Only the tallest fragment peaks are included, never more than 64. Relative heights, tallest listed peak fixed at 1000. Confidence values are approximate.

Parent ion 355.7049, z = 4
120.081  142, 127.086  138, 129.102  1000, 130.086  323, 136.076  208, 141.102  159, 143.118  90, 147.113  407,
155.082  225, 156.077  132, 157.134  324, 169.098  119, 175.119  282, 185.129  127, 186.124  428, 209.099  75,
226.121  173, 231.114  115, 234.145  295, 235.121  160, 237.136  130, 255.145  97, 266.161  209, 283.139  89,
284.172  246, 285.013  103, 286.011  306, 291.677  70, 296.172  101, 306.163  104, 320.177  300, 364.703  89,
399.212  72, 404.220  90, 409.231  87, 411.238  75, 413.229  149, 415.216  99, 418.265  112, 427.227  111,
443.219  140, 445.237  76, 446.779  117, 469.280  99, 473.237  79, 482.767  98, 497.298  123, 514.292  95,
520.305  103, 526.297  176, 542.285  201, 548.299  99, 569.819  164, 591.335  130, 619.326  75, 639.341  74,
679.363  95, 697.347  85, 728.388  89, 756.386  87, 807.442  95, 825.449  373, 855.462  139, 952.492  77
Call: IAPGAGKPHAHVHK, probability 0.99
Calculated monoisotopic mass: 1418.7895 Da
Share of listed intensity explained: 42%
Bond coverage: 8 of 13
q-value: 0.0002
Organism: Mus musculus
Order not fixed by the main ion series: I1-A2, G4-K7, H11-V12
Peak annotations: y1-18 129.102, y1-17 130.086, y1 147.113, a2 157.134, b2 185.129, internal-APG 226.121, y2-18 266.161, internal-PGAG 283.139, y2 284.172, y5^2+ 296.172, y6^2+ 364.703, internal-PGAGK 411.238, y7^2+ 413.229, y4 520.305, internal-PHAHV 542.285, y11^2+ 569.819, y5 591.335, y6 728.388, y7 825.449

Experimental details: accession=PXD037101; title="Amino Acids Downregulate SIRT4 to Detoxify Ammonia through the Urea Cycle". The sample is from Mus musculus. The sample: material: liver; extract: carbamyl-lysine peptide immunoenrichment. enzyme=trypsin. Spectra were recorded on Orbitrap Fusion Lumos using HCD fragmentation.